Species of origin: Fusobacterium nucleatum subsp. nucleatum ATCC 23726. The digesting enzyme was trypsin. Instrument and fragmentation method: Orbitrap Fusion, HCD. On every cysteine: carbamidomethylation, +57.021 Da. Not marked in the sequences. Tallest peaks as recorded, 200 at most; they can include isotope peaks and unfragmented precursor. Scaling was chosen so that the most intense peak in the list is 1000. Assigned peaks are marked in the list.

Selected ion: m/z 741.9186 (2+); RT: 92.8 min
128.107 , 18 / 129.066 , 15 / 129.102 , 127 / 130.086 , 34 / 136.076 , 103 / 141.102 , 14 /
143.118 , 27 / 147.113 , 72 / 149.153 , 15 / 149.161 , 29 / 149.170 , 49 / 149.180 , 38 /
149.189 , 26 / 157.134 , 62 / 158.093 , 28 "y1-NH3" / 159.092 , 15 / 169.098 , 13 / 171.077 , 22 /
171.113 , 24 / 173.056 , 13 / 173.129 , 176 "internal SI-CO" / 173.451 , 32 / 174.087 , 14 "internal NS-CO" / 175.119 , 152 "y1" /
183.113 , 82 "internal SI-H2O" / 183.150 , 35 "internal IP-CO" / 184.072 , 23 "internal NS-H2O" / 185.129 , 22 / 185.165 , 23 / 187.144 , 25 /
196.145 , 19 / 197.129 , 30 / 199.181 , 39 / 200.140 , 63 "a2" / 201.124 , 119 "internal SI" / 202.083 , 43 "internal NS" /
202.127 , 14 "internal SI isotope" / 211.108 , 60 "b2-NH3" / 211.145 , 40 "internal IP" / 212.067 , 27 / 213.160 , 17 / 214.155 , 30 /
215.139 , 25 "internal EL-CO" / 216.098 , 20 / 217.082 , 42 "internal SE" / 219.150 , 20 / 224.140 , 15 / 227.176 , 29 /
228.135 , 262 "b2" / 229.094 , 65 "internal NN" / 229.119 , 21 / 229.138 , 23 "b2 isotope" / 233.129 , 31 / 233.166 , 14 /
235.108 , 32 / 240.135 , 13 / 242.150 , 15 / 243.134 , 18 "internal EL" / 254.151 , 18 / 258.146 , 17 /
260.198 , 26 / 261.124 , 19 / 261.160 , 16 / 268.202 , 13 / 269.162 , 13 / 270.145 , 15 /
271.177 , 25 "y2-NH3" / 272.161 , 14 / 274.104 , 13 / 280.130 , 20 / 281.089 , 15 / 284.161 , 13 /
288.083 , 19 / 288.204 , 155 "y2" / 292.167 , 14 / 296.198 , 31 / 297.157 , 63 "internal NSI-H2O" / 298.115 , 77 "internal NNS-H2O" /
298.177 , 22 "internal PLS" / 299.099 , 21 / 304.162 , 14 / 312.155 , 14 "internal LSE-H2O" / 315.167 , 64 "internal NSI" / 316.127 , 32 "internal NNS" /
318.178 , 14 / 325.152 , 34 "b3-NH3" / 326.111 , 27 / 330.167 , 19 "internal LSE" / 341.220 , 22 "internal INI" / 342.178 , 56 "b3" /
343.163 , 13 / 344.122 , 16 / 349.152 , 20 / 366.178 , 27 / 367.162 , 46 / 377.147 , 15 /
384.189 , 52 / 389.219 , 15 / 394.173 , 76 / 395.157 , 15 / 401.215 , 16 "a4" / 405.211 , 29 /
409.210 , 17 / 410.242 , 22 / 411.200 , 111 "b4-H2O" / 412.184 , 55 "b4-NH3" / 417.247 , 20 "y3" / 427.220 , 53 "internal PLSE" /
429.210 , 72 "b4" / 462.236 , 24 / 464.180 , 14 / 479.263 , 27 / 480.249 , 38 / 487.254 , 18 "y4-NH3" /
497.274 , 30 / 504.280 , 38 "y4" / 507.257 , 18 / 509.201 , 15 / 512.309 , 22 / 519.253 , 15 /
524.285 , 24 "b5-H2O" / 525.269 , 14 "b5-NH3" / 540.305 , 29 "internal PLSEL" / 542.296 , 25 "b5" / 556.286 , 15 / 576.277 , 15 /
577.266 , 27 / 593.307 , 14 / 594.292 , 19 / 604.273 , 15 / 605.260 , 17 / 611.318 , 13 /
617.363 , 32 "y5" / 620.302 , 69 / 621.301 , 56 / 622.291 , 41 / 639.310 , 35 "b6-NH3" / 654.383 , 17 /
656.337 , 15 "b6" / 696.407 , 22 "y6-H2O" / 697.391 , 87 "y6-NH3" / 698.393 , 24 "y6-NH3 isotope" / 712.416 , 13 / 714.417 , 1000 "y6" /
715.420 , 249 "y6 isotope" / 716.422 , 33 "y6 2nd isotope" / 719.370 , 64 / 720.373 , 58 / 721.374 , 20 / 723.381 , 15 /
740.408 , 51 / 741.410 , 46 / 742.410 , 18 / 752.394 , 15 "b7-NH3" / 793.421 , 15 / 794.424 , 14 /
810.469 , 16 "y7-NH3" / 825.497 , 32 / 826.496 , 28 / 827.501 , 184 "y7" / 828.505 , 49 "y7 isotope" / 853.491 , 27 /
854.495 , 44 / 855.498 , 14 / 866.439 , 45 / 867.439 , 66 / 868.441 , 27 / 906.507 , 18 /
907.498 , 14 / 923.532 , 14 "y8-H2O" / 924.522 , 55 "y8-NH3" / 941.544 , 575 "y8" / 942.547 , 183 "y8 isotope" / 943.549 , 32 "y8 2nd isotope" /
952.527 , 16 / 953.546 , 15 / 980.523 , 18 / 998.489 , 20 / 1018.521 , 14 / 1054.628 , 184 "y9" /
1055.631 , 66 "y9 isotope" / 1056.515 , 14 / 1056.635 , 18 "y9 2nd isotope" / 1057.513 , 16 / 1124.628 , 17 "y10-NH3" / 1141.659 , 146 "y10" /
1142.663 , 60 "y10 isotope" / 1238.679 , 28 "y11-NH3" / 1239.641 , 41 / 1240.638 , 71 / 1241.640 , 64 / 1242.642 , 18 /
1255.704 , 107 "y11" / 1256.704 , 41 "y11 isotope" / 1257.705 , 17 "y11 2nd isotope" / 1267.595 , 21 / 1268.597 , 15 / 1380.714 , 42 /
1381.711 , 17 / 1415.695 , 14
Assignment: LNNSINIPLSELR, firm, 99%
Modified residues: none | Error: +1.7 ppm | Intensity explained: 62% | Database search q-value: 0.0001 | Taxon: Fusobacterium nucleatum | Precursor neutral mass: 1481.823 Da